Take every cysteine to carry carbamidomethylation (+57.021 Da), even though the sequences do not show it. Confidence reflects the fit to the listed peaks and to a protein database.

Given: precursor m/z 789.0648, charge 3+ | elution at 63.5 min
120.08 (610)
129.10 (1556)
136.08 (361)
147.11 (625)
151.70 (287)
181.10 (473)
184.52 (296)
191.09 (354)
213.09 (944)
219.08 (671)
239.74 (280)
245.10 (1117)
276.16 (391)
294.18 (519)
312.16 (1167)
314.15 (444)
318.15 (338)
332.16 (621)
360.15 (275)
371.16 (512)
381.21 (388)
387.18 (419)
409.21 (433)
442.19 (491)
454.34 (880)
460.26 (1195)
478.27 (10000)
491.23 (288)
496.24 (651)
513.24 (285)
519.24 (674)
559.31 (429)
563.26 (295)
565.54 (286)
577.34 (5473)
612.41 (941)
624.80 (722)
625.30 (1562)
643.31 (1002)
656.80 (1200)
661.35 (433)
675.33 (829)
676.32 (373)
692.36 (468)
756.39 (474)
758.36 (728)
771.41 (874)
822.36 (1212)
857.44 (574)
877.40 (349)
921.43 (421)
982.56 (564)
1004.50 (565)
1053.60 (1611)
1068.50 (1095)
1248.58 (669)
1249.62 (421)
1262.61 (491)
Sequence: KVIISAPSADAPM(ox)FVM(ox)GVNEEK (confidence 99%)
Modified residues: oxidation on M13 and oxidation on M16; Elemental formula: C103H169N25O34S2; Calculated monoisotopic mass: 2364.1705 Da; Precursor mass error: +0.9 ppm; Share of listed intensity explained: 31%; Cleavages seen: 11 of 21; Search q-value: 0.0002
Annotation:
- 147.11: y(1)
- 276.16: y(2)
- 519.24: y(4)
- 675.33: y(6)
- 822.36: y(7)
- 921.43: y(8)
- 1068.50: y(9)
- 656.80: y(11)^2
- 877.40: y(16)^2
- 454.34: b(4)
- 612.41: b(6)
- 982.56: b(10)
- 1053.60: b(11)
- 129.10: y(1)-18
- 387.18: y(3)-18
- 857.44: y(8)-64
- 1004.50: y(9)-64
- 624.80: y(11)-64^2
- 371.16: PSAD internal
- 442.19: PSADA internal
- 120.08: Imm-F

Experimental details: Digested with trypsin. Mass spectrometer: Q Exactive HF.